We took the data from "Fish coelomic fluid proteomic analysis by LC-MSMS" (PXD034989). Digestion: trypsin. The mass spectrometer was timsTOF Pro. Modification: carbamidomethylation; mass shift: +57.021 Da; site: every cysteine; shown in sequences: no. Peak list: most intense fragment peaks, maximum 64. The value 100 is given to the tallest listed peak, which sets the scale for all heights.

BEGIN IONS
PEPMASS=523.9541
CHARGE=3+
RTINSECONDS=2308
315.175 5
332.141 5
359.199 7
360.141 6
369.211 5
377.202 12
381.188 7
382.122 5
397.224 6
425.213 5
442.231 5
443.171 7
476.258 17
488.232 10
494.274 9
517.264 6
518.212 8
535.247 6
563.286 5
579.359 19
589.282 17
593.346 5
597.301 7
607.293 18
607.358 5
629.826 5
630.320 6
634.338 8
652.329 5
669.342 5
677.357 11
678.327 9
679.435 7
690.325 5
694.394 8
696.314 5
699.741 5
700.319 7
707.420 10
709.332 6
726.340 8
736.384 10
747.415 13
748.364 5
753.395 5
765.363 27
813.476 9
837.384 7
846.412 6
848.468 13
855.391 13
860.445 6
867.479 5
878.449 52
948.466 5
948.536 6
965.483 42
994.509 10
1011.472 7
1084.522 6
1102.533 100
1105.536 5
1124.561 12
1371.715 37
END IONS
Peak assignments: y3 +ETK at 377.202, y5 +TE at 607.293, y6 +A at 678.327, y7 +S at 765.363, y8 +L at 878.449, y9 +S at 965.483, y10 +H at 1102.533, y12²⁺ +GV at 629.826, y13 +L at 1371.715, y3-H2O at 359.199, y4-H2O at 488.232, y5-H2O at 589.282, y8-H2O at 860.445, y9-NH3 at 948.466, y10-H2O at 1084.522, y13-H2O²⁺ at 677.357, int(TEE) at 360.141, int(GVHS) at 381.188, int(HSLS) at 425.213
Best match: VVLGVHSLSATEETK 99%
Modifications: none; Calculated mass: 1568.8410 Da; Bonds covered: 9 of 14; Protein match: trypsin (cfd, A0A8D0A004); Precursor neutral mass: 1568.840 Da